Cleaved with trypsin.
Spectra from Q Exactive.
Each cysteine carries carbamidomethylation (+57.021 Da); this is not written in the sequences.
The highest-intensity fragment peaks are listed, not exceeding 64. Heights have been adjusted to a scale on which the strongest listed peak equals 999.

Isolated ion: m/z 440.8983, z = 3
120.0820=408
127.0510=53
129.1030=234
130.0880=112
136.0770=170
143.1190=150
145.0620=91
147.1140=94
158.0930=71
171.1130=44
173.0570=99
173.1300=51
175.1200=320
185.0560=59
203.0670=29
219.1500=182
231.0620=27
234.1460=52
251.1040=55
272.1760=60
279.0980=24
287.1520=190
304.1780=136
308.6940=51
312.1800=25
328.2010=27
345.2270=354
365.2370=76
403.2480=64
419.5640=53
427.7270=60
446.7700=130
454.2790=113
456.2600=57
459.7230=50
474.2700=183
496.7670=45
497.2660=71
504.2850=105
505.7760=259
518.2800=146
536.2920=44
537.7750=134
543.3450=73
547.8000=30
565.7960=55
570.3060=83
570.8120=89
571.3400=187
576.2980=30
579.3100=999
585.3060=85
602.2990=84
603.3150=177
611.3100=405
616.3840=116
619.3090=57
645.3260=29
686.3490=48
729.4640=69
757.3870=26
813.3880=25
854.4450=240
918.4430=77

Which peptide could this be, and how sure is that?
VFRPAM(ox)EEGIR
Confidence in the match: 0.99

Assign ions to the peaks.
120.0820 [Imm-F], 158.0930 [y1-NH3], 175.1200 [y1], 219.1500 [a2], 328.2010 [y3-NH3], 345.2270 [y3], 403.2480 [b3], 419.5640 [precursor-CH4SO(3+)], 427.7270 [y8-CH4SO(2+)], 456.2600 [y4-H2O], 459.7230 [y8(2+)], 474.2700 [y4], 505.7760 [y9-CH4SO(2+)], 537.7750 [y9(2+)], 543.3450 [a5], 571.3400 [b5], 579.3100 [y10-CH4SO(2+)], 585.3060 [y5-H2O], 602.2990 [y10-H2O(2+)], 603.3150 [y5], 611.3100 [y10(2+)], 686.3490 [y6-CH4SO], 757.3870 [y7-CH4SO], 854.4450 [y8-CH4SO], 918.4430 [y8]

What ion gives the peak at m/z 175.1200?
The peak at m/z 175.1200 is assigned to y1, which represents the last residue (R), charge 1+.